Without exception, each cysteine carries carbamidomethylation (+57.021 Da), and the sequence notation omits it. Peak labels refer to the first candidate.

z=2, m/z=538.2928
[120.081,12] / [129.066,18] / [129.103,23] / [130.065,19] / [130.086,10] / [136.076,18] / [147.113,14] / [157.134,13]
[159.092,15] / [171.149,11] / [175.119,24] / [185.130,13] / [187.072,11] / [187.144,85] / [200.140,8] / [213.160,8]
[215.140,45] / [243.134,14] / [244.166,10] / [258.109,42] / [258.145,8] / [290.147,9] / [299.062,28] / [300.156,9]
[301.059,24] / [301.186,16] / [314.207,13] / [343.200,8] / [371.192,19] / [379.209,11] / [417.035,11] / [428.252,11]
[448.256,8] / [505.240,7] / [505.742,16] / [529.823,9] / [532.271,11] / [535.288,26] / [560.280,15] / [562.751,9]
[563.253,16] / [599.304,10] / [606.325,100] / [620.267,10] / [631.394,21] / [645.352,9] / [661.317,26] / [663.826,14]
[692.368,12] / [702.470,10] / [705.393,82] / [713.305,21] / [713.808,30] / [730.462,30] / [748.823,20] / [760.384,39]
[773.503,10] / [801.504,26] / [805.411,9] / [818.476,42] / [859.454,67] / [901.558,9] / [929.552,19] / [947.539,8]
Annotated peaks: 120.081 -> F immonium; 129.066 -> b2; 129.103 -> y1-H2O; 130.086 -> y1-NH3; 147.113 -> y1; 244.166 -> y2; 258.109 -> b3; 258.145 -> VAS internal; 300.156 -> GEL internal; 301.186 -> y3; 343.200 -> a4; 371.192 -> b4; 448.256 -> y4; 535.288 -> y5; 606.325 -> y6; 705.393 -> y7; 818.476 -> y8
Best match: AGELVASFGPK, very high
Monoisotopic mass: 1074.5710 Da | Bond coverage: 9 of 10

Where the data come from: Proteolysis was carried out with trypsin. The instrument in this experiment was Q Exactive; ions were fragmented by HCD.